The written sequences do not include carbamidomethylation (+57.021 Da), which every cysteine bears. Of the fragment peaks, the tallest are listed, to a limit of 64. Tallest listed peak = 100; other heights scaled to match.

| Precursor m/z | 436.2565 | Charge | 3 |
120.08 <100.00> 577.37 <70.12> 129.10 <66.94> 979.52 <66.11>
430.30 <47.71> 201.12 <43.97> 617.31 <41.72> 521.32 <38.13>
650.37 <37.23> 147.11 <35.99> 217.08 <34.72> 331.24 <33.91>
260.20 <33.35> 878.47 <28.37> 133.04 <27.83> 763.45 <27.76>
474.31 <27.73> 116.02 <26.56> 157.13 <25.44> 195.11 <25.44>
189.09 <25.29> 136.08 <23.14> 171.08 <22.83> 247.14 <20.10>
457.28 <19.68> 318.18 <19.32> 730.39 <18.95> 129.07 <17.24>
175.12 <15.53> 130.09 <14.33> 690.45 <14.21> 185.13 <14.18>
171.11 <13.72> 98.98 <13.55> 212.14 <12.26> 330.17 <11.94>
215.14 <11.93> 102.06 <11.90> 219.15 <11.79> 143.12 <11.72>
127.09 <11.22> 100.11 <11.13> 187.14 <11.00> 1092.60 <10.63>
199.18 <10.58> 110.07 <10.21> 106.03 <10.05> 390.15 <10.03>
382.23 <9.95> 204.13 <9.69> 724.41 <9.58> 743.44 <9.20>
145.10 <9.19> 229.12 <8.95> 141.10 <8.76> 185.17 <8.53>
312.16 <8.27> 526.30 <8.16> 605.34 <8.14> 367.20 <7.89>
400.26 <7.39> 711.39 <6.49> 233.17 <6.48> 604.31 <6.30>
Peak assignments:
147.11: y1 +K
260.20: y2 +L
331.24: y3 +A
430.30: y4 +V
577.37: y5 +F
690.45: y6 +L
400.26: b4
457.28: b5 +G
617.31: b6 +C
730.39: b7 +L
129.10: y1-H2O
130.09: y1-NH3
318.18: internal FVA
390.15: internal TAGC
120.08: imm. F
133.04: imm. C(cam)
Likeliest peptide: KVTAGCLFVALK
Match probability: 99%
Next best: -
Modifications: only the fixed ones
Chemical formula: C60H103N15O15S
Theoretical neutral mass: 1305.7479 Da
Matched intensity: 41%
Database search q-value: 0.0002
Taxon: Enterobacter cloacae
Stretches of unproven order: K1-A4

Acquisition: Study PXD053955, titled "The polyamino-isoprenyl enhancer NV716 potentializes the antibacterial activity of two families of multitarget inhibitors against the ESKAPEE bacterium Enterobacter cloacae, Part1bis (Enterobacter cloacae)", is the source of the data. The specimen is from Enterobacter cloacae. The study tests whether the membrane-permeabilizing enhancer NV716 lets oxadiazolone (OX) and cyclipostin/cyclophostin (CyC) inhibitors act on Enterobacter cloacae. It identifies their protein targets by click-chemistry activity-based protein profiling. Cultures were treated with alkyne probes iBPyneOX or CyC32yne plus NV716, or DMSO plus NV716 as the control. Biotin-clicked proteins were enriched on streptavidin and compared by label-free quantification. Sample conditions: strain: ATCC 23355; material: cell lysate; extract: streptavidin enrichment of click-labelled proteins. The digestion used trypsin. Instrument for these spectra: Q Exactive Plus. Fragment peaks have been charge-reduced to 1+ wherever their charge could be determined.